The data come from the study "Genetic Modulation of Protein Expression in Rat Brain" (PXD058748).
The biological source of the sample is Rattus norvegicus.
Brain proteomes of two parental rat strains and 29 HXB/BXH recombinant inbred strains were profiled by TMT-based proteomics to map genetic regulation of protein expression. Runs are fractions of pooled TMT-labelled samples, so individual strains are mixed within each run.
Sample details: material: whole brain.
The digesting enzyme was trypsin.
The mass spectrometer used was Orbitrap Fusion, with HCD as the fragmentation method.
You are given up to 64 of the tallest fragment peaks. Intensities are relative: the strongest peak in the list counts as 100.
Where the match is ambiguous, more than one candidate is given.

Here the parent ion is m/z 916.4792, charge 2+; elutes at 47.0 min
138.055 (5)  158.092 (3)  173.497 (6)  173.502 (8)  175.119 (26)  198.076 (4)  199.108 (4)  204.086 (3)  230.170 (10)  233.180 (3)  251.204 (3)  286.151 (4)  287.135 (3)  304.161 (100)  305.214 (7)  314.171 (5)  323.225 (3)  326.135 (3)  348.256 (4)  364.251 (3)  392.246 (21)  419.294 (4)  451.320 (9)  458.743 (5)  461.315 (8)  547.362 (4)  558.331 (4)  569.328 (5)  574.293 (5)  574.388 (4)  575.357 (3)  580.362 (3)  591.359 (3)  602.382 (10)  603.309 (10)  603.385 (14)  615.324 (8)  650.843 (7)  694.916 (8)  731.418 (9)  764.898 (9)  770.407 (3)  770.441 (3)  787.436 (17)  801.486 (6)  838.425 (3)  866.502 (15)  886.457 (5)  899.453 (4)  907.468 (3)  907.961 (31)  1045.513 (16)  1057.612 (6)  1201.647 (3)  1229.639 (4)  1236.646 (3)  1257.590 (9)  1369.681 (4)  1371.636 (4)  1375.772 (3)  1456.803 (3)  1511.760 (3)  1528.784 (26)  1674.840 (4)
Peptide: (tmtpro)-RNPDELAEALDER [99%]
Modifications: a TMTpro tag on the N-terminus
Mass error: +2.3 ppm
Share of listed intensity explained: 61%
Cleavages seen: 8 of 12
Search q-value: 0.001
Neutral mass: 1830.944 Da
Order not fixed by the main ion series: P3-D4, L6-E8, L10-D11
Fragment annotation:
175.119 → y1
304.161 → y2
603.309 → y5
458.743 → y8++
1045.513 → y9
1257.590 → y11
1371.636 → y12
461.315 → b1
575.357 → b2
787.436 → b4
1229.639 → b8
615.324 → b8++
650.843 → b9++
1528.784 → b11
764.898 → b11++
158.092 → y1-NH3
286.151 → y2-H2O
287.135 → y2-NH3
558.331 → b2-NH3
770.407 → b4-NH3
899.453 → b5-NH3
1511.760 → b11-NH3
547.362 → a2
1201.647 → a8
907.468 → p-H2O++
907.961 → p-NH3++
314.171 → internal ELA
305.214 → whole tag